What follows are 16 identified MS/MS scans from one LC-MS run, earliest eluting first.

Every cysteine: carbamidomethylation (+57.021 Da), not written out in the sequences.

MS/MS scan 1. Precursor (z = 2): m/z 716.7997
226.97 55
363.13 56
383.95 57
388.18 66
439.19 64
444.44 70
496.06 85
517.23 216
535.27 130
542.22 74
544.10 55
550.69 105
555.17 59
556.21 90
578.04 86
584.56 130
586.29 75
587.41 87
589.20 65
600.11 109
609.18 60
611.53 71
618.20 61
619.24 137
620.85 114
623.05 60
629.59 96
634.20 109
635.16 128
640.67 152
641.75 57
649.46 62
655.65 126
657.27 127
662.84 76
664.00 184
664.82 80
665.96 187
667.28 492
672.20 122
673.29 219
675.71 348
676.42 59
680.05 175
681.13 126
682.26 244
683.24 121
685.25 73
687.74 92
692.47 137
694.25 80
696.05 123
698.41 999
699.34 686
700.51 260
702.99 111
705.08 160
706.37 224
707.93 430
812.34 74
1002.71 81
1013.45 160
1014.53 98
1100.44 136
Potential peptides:
- SSSASGGSNYSSGER (very strong, 99%)
Formula: C54H85N19O27 | Theoretical neutral mass: 1431.5862 Da | Error: -1.0 ppm | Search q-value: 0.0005
Fragment annotation: y5 535.27, y11^2+ 550.69, y12^2+ 586.29, y14^2+ 673.29, y6 698.41, precursor-H2O^2+ 707.93, y7 812.34, y10 1013.45, y10 M+1 1014.53, y11 1100.44

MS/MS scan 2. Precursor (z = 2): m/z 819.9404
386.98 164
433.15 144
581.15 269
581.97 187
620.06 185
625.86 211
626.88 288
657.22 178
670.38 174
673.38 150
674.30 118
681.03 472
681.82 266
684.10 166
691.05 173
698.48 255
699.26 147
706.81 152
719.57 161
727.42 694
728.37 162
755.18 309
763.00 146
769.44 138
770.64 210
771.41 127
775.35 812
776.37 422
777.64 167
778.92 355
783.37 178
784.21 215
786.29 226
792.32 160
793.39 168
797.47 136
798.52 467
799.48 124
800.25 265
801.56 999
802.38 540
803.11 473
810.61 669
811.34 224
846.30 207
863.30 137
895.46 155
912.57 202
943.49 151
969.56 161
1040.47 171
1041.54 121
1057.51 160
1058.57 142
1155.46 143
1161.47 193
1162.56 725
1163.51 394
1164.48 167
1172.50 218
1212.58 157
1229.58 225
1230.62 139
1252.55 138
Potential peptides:
- LLVTGADGNAPAQAAAAK (very strong, 99%)
Formula: C70H119N21O24 | Theoretical neutral mass: 1637.8737 Da | Error: -4.5 ppm | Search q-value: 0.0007
Fragment annotation: b7 670.38, y8 or b8 727.42, y9 798.52, y9 M+1 799.48, precursor-H2O^2+ 810.61, b10-NH3 or y10-NH3 895.46, y10 or b10 912.57, y11 969.56, y13 1155.46, y14 1212.58

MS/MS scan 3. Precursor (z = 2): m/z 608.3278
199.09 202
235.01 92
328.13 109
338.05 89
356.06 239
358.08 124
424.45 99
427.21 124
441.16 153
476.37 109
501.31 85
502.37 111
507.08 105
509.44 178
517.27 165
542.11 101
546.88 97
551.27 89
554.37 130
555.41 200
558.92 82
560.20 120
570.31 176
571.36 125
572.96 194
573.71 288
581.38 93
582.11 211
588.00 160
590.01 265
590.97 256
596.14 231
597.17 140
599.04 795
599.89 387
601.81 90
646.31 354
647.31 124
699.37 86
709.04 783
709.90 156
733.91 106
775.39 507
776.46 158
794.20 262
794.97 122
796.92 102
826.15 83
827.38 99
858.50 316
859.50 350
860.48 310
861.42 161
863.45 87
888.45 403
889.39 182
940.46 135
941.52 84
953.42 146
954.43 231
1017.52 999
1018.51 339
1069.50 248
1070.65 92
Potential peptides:
- VVELEEQIEK (very strong, 99%)
Formula: C53H90N12O20 | Theoretical neutral mass: 1214.6394 Da | Error: +1.3 ppm | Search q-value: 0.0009
Fragment annotation: b2 199.09, b3 328.13, b4 441.16, y8^2+ 509.44, y4 517.27, y9^2+ 558.92, b5 570.31, precursor-H2O^2+ 599.04, y5 646.31, y5 M+1 647.31, b6 699.37, y6 775.39, y6 M+1 776.46, b7 827.38, y7 888.45, y7 M+1 889.39, b8 940.46, b8 M+1 941.52, y8 1017.52, y8 M+1 1018.51, b9 1069.50, b9 M+1 1070.65

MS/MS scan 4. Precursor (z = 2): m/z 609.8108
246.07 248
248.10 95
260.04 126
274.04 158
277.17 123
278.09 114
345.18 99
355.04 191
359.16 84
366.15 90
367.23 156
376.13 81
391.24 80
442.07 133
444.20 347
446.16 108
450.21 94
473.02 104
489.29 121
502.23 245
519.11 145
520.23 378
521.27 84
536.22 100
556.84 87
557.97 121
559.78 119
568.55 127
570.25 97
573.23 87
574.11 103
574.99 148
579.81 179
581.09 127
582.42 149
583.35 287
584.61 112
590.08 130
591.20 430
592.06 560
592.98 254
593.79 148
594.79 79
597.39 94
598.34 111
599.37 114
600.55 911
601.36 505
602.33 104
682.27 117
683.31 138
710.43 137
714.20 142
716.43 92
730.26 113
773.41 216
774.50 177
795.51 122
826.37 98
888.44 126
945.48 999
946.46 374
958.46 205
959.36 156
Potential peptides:
- CLGDGNLLQTK (very strong, 99%)
Formula: C50H87N15O18S | Theoretical neutral mass: 1217.6074 Da | Error: -0.3 ppm | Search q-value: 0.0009
Fragment annotation: a2 246.07, y2 248.10, b2 274.04, y3-NH3 or y6^2+ 359.16, y3 376.13, b4 446.16, y4 489.29, precursor-H2O^2+ 600.55, y6 716.43, b7 730.26, y7 773.41, b8-NH3 826.37, y8 888.44, y9 945.48, y9 M+1 946.46

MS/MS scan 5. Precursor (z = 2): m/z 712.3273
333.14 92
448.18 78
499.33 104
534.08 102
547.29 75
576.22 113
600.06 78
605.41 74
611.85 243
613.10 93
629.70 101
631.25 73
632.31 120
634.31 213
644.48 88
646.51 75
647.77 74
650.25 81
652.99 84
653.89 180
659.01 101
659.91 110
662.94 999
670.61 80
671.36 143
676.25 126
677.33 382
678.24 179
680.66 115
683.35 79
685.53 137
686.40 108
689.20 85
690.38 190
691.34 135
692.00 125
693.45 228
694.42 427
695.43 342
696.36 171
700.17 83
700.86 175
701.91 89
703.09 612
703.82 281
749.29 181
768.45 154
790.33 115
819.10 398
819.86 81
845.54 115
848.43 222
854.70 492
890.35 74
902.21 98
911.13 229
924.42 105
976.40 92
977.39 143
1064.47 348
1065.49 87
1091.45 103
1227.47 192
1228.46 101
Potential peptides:
- VPYSEVDWDSAR (very strong, 99%)
Formula: C63H90N16O22 | Theoretical neutral mass: 1422.6416 Da | Error: -1.1 ppm | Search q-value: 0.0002
Fragment annotation: y3 333.14, y4 448.18, b5 576.22, y10-H2O^2+ 605.41, y5 634.31, y11^2+ 662.94, precursor-H2O^2+ 703.09, y6 749.29, b7 790.33, y7 848.43, b8 976.40, y8 977.39, y9 1064.47, y9 M+1 1065.49, b9 1091.45, y10 1227.47, y10 M+1 1228.46

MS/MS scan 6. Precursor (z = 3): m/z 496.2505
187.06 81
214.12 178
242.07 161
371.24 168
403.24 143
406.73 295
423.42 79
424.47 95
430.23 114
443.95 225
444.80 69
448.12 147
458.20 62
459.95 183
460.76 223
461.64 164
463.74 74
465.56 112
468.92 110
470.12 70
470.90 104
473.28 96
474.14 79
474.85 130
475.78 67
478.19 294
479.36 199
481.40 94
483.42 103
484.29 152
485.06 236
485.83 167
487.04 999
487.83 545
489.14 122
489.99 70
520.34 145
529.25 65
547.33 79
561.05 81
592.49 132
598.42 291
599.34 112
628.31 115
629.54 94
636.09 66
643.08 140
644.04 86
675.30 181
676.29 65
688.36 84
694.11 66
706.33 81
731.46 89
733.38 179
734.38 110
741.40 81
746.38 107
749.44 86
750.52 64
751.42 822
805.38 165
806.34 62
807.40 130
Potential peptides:
- QDEGVVIANLDADK (strong, 90%)
Formula: C62H103N17O25 | Theoretical neutral mass: 1485.7311 Da | Error: -1.0 ppm | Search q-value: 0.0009
Fragment annotation: b7^2+ 371.24, b8^2+ 406.73, y4 448.12, b9^2+ 463.74, b10^2+ or y10-H2O^2+ 520.34, b6 628.31, y6 675.30, y6 M+1 676.29, b7 741.40, y7 746.38

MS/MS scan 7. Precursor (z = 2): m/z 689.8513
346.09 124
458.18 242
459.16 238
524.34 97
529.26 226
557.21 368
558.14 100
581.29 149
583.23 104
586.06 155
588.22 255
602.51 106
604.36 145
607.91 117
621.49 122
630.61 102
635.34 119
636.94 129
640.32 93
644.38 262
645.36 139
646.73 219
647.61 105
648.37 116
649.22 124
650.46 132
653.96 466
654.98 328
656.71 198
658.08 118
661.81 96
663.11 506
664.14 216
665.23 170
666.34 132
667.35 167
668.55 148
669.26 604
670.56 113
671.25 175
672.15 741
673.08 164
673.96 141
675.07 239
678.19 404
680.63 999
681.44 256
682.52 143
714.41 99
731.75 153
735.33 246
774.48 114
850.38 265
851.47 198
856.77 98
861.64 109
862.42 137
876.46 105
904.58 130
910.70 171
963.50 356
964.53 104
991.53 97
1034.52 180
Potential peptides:
- VGSTALDFEIGGGR (very strong, 99%)
Formula: C59H95N17O21 | Theoretical neutral mass: 1377.6888 Da | Error: -0.6 ppm | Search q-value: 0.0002
Fragment annotation: y4 346.09, b6 529.26, y6 588.22, y13^2+ 640.32, b7 644.38, b7 M+1 645.36, precursor-H2O^2+ 680.63, y7 735.33, y8 850.38, y9 963.50, y9 M+1 964.53, y10 1034.52

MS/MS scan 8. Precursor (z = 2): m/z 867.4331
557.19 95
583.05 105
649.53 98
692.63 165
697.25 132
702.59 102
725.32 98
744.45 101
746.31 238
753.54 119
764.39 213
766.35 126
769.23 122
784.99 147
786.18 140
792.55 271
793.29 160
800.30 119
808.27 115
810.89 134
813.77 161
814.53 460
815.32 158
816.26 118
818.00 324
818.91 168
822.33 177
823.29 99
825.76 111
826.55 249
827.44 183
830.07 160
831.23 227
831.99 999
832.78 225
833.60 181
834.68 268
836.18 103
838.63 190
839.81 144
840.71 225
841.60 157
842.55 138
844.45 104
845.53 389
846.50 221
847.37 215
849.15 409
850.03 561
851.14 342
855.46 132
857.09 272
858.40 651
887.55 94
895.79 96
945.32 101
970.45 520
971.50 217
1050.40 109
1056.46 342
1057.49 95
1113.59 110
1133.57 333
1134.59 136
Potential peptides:
- LDVDGTYVGPDEAAALK (strong, 90%)
Formula: C76H120N18O28 | Theoretical neutral mass: 1732.8519 Da | Error: -0.2 ppm | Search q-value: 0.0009
Fragment annotation: b7-H2O 746.31, b7 764.39, y8 814.53, precursor-H2O^2+ 858.40, y10 970.45, y10 M+1 971.50, y11 1133.57, y11 M+1 1134.59

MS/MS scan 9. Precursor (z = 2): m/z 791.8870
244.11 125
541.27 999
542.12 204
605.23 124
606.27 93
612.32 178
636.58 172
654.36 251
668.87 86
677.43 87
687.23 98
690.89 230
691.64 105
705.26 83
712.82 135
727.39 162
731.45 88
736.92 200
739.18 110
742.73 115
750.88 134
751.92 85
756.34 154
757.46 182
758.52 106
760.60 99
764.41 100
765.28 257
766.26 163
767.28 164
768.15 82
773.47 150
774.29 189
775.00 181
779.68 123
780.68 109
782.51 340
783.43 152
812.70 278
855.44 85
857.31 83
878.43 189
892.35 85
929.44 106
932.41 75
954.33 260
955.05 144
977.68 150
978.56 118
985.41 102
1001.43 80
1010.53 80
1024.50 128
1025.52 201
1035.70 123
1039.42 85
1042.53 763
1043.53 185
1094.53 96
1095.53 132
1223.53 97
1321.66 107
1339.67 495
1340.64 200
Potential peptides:
- SAEGGGFVLCPLYGR (strong, 90%)
Formula: C70H107N19O21S | Theoretical neutral mass: 1581.7610 Da | Error: -1.0 ppm | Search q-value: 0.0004
Fragment annotation: y5 605.23, b8-H2O 687.23, b8 705.26, y13^2+ 712.82, y6 765.28, y6 M+1 766.26, precursor-H2O^2+ 782.51, y7 878.43, y8 977.68

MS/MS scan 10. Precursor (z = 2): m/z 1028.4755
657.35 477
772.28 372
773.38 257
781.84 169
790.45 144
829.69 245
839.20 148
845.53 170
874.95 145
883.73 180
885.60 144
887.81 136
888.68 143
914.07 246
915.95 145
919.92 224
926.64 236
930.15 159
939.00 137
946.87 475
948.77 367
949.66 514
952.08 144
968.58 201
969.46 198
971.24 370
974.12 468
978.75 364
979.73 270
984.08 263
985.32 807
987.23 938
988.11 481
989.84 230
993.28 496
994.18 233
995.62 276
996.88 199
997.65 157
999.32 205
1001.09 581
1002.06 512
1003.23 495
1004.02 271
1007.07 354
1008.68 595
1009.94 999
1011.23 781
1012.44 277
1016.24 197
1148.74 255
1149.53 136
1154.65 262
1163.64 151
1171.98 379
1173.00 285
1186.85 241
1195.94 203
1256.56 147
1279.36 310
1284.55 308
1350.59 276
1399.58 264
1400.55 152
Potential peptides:
- VSMDVSSAMYNVDPVTGQR (strong, 90%)
Formula: C85H138N24O31S2 | Theoretical neutral mass: 2054.9401 Da | Error: -1.8 ppm | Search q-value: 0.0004
Fragment annotation: y6 657.35, y7 772.28, y18^2+ 978.75, y9 985.32, y11 1279.36, b12 1284.55, y12 1350.59, b13 1399.58, b13 M+1 1400.55

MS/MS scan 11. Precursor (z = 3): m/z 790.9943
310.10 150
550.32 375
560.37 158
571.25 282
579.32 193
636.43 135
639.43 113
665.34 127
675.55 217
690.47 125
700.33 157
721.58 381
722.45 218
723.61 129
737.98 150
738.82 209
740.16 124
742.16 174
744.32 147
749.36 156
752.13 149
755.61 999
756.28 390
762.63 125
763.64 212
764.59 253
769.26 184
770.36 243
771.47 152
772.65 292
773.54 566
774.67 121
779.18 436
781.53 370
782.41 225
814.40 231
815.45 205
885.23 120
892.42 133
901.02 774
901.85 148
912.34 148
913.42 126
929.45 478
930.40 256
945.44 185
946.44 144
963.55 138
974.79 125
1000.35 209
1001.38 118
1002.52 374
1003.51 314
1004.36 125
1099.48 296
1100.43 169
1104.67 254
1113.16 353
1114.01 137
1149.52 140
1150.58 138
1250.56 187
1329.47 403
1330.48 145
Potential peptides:
- VPGDEEEEDVDDLDNEFNYK (very strong, 99%)
Formula: C100H143N23O44 | Theoretical neutral mass: 2369.9659 Da | Error: -2.0 ppm | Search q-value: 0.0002
Fragment annotation: y2 310.10, b10^2+ 550.32, y4 571.25, y9^2+ 579.32, b12^2+ 665.34, y5 700.33, b13^2+ 721.58, y12^2+ 744.32, b7 756.28, b14-H2O^2+ 770.36, b14^2+ 779.18, y6 814.40, b8 885.23, b16^2+ 901.02, y7-NH3 912.34, y7 929.45, y7 M+1 930.40, b9 1000.35, b9 M+1 1001.38, b10 1099.48, b10 M+1 1100.43, b19^2+ 1113.16, b12 1329.47, b12 M+1 1330.48

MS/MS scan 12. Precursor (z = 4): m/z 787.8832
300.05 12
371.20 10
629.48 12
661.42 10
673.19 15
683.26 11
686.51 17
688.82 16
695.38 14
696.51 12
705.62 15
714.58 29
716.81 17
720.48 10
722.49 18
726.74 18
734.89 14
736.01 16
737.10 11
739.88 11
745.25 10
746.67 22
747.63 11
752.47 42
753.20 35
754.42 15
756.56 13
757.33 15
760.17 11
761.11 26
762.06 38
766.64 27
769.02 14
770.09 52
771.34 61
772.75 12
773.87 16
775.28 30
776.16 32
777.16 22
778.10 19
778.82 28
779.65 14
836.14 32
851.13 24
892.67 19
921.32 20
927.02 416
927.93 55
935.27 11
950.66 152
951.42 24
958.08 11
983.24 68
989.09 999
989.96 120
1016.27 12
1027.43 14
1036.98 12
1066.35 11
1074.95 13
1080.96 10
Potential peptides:
- ALDAPIFHVNGDDLEAVVHTCELAAEWR (strong, 90%)
Formula: C139H210N38O44S | Theoretical neutral mass: 3147.5084 Da | Error: -1.5 ppm | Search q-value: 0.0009
Fragment annotation: y13^2+ 771.34, y14^2+ 836.14, y24^3+ 927.02, y26^3+ 989.09

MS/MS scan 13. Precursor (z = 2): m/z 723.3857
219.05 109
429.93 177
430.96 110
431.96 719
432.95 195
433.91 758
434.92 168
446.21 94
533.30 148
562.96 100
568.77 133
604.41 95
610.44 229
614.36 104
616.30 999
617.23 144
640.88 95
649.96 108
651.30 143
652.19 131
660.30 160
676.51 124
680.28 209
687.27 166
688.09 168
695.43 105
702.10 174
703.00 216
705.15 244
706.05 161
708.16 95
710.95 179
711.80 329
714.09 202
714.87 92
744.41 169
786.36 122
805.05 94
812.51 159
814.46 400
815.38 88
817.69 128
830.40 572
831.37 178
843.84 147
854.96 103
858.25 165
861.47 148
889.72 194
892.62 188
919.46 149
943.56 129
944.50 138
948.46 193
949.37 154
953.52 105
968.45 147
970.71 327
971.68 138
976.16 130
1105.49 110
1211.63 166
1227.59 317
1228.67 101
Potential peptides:
- GLGLTAM(+15.99)GIPNSVSI (strong, 90%)
Formula: C62H108N16O21S | Theoretical neutral mass: 1444.7596 Da | Error: -1.9 ppm | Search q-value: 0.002
Fragment annotation: y2 219.05, y6 616.30, y6 M+1 617.23, b7 660.30, y8 786.36, b9-H2O 812.51, b9 830.40, b9 M+1 831.37, y11 1105.49, b13 1227.59, b13 M+1 1228.67

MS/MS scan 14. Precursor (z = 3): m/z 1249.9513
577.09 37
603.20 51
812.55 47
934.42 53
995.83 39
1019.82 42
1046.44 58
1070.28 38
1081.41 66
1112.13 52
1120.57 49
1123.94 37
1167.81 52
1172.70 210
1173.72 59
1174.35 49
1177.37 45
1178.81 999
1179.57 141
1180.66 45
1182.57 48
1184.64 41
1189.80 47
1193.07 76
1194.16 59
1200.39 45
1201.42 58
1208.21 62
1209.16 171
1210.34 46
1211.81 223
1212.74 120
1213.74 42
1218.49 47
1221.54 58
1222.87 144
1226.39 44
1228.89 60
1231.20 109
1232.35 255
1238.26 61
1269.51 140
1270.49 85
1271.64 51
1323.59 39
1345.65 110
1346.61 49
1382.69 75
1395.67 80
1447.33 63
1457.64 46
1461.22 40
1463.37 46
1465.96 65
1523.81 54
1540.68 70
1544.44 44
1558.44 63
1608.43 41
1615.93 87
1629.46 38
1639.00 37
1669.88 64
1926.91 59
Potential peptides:
- DVPCETDQLSHVYTLIIRPDATYSILIDNEEK (strong, 90%)
Formula: C164H259N41O57S | Theoretical neutral mass: 3746.8349 Da | Error: -0.8 ppm | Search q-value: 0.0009
Fragment annotation: y30-H2O^3+ 1172.70, b20^2+ 1177.37, y30^3+ 1178.81, y31^3+ 1211.81, y23^2+ 1345.65, y12 1395.67, y26^2+ 1523.81, y28^2+ 1639.00

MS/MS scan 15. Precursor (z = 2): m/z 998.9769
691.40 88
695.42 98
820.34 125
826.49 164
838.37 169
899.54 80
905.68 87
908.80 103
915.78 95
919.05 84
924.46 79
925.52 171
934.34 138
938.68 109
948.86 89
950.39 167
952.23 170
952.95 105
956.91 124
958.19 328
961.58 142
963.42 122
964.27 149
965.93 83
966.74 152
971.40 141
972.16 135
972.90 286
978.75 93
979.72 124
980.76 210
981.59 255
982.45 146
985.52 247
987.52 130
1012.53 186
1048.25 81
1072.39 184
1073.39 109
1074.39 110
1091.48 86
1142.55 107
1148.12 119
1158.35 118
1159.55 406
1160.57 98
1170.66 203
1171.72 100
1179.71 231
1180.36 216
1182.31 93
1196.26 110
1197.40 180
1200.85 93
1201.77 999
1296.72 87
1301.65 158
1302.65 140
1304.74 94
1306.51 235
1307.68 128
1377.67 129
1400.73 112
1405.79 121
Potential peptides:
- FAGSQEAFFSSFVNSMIK (strong, 90%)
Formula: C92H133N21O27S | Theoretical neutral mass: 1995.9400 Da | Error: -0.4 ppm | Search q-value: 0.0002
Fragment annotation: y6 or b7 691.40, b8-H2O or y7-H2O 820.34, b8 or y7 838.37, y8 925.52, b9 985.52, y9 1012.53, b10 1072.39, b10 M+1 1073.39, b11-NH3 or y10-NH3 1142.55, y10 1159.55, y10 M+1 1160.57, b12 or y11 1306.51, y12 1377.67

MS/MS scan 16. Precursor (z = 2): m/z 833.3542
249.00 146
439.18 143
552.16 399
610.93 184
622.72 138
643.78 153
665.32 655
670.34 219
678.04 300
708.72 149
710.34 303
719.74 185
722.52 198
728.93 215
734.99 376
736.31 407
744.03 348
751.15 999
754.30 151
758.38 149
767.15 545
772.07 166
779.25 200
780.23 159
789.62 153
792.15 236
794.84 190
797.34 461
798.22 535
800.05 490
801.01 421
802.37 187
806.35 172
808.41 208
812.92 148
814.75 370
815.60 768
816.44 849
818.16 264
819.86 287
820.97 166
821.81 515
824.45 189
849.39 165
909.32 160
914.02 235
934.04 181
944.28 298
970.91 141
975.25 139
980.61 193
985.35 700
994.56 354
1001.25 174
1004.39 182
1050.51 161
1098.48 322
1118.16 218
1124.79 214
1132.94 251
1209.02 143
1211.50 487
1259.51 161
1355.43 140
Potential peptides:
- DYEDM(+15.99)M(+15.99)LALLGAEY (strong, 90%)
Formula: C72H108N14O27S2 | Theoretical neutral mass: 1664.6950 Da | Error: -0.7 ppm | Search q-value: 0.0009
Fragment annotation: y4 439.18, y5 552.16, y6 665.32, b5 670.34, y7 736.31, precursor-H2O^2+ 824.45, y8 849.39, b8 1001.25, b12 1355.43

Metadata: Cleavage enzyme: trypsin. Dissociation method: CID. MS2 resolution: low (0.5 m/z tolerance).